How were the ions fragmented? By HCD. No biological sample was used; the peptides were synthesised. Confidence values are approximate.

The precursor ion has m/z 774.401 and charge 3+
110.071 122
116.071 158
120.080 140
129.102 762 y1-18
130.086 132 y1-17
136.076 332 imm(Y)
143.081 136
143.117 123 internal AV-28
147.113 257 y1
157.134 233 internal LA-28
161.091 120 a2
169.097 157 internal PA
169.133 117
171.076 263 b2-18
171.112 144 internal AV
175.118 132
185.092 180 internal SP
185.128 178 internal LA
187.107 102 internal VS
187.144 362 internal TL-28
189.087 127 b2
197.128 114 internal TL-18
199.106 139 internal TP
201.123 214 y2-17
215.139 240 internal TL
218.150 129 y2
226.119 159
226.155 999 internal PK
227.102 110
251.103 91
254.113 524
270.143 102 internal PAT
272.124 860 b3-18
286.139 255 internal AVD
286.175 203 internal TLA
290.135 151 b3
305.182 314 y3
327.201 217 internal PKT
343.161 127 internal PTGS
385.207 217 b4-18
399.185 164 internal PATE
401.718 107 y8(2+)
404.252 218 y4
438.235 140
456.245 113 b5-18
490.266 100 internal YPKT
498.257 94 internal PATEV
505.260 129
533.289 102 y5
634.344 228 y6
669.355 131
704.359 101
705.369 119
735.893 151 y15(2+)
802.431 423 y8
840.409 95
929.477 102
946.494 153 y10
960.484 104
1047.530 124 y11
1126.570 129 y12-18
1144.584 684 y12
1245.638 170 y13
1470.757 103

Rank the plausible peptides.
1. STTLAVDYPKTPTGSPATEVSAK	99%

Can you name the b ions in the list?
b2 and b3.

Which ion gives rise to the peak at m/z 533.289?
The m/z 533.289 peak is y5, meaning the last 5 residues (EVSAK), charge 1+.

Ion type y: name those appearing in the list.
y1, y2, y3, y4, y5, y6, y8, y10, y11, y12, y13 and y15.